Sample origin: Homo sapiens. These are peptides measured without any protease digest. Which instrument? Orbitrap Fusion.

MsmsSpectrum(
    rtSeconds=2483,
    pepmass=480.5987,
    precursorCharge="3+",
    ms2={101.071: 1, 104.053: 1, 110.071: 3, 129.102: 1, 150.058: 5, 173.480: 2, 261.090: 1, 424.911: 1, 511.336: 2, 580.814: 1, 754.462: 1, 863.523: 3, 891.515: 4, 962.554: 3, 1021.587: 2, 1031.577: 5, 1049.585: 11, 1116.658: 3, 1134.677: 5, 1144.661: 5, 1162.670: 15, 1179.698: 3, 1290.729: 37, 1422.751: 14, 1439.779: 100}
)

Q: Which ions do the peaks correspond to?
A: 150.058 = y1 +M; 511.336 = b5; 754.462 = b7 +KD; 891.515 = b8 +H; 962.554 = b9 +A; 1049.585 = b10 +S; 1162.670 = b11 +I; 1290.729 = b12 +Q; 261.090 = y2-NH3; 1031.577 = b10-H2O; 1144.661 = b11-H2O; 863.523 = a8; 1021.587 = a10; 1134.677 = a11; 1439.779 = precursor; 101.071 = imm Q; 104.053 = imm M; 110.071 = imm H

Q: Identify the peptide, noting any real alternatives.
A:
#1 RIIGAKDHASIQM (confidence 0.99)

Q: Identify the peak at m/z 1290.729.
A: m/z: 1290.729 | Ion: b12 | Description: the first 12 residues (RIIGAKDHASIQ), charge 1+

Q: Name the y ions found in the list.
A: y1.

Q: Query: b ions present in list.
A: b5, b7, b8, b9, b10, b11 and b12.

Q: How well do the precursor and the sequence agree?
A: Against the calculated m/z of 480.5978, the error is +1.9 ppm.